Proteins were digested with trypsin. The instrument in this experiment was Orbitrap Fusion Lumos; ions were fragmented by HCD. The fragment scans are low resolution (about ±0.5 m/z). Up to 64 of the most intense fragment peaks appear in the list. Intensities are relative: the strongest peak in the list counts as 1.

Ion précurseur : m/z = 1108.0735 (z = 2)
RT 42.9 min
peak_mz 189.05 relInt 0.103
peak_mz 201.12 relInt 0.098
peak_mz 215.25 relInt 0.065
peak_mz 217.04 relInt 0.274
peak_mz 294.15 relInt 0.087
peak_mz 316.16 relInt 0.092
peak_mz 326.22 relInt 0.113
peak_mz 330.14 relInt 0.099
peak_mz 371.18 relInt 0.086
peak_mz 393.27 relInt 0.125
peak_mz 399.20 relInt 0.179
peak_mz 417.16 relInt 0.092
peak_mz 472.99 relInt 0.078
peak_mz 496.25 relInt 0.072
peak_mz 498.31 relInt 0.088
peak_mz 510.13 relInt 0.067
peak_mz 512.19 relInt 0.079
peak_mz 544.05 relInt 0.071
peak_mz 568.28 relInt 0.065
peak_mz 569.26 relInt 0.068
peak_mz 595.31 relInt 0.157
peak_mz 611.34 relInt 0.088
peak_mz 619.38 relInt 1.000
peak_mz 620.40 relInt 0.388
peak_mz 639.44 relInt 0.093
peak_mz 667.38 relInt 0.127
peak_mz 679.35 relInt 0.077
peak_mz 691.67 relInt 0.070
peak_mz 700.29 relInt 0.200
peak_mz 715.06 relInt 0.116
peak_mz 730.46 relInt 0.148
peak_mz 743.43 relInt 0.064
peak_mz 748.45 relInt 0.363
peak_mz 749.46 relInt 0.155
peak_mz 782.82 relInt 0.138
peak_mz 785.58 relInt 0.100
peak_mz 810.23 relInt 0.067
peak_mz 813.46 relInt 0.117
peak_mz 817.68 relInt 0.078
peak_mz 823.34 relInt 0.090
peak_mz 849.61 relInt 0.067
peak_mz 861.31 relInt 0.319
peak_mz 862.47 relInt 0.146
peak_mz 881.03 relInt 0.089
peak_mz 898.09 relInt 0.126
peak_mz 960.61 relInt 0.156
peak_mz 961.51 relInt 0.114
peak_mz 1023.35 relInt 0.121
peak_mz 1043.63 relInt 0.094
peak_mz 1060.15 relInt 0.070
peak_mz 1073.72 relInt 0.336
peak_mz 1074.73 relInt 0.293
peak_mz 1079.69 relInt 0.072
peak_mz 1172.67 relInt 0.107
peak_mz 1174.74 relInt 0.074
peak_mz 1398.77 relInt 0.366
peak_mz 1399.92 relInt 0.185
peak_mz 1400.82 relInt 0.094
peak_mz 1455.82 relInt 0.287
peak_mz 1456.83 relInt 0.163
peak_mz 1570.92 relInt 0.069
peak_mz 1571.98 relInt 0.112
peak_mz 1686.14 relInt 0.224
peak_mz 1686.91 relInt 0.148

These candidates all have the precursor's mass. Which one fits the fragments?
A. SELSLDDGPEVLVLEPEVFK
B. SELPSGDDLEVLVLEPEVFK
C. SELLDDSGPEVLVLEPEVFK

Answer: A, SELSLDDGPEVLVLEPEVFK. Per candidate, the matched b and y ions number 19 for A, 12 for B and 15 for C.

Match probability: 99%
Annotated peaks: 294.15 [y2]; 393.27 [y3]; 619.38 [y5]; 748.45 [y6]; 861.31 [y7]; 960.61 [y8]; 1073.72 [y9]; 1172.67 [y10]; 1398.77 [y12]; 1455.82 [y13]; 1570.92 [y14]; 217.04 [b2]; 330.14 [b3]; 417.16 [b4]; 730.46 [y6-H2O]; 399.20 [b4-H2O]; 512.19 [b5-H2O]; 743.43 [b7-NH3]; 189.05 [a2]; 620.40 [y5 isotope]; 749.46 [y6 isotope]; 862.47 [y7 isotope]; 961.51 [y8 isotope]; 1399.92 [y12 isotope]; 1456.83 [y13 isotope]